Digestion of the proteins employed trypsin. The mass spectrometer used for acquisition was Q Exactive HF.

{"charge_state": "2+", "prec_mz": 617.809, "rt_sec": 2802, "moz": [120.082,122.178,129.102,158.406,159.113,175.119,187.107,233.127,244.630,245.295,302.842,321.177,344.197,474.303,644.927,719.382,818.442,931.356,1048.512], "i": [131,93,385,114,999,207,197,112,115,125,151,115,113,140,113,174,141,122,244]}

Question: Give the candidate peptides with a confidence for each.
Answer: {"SVDDVNMLVSR": 0.99}

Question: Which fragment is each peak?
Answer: 175.12 y1, 474.30 y4, 719.38 y6, 818.44 y7, 1048.51 y9, 187.11 b2, 344.20 y3-NH3, 159.11 a2

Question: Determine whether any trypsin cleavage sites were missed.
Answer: None present.